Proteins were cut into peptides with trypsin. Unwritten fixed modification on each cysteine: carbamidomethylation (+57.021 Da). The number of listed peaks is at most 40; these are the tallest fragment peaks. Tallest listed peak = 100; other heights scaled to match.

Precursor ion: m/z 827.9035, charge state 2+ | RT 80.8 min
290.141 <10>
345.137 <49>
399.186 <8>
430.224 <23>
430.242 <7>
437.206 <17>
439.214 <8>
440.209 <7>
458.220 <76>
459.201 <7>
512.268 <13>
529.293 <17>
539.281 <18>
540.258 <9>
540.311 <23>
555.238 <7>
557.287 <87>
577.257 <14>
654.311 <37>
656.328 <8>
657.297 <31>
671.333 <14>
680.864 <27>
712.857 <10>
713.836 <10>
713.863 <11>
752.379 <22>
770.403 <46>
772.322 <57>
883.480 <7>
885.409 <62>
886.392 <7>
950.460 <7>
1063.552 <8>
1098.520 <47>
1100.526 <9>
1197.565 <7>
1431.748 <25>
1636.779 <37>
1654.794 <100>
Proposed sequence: TENLVNVLDGYFDR
Match probability: 99%
Modifications: none
Chemical formula: C73H111N19O25
Calculated mass: 1653.7999 Da
Mass error: -4.5 ppm
Backbone bonds with an ion: 10 of 13
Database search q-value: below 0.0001
Observed mass: 1653.792 Da
Stretches of unproven order: T1-E2, G10-Y11, D13-R14
Peaks accounted for:
mz,ion
1654.794,parent
557.287,b5
458.220,b4
885.409,y7
772.322,y6
345.137,b3
1098.520,y9
770.403,b7
654.311,b6-17
657.297,y5
430.224,a4
752.379,b7-18
539.281,b5-18
529.293,a5
437.206,y3
671.333,b6
712.857,y12^2
290.141,y2
540.258,b5-17
440.209,b4-18
883.480,b8
1197.565,y10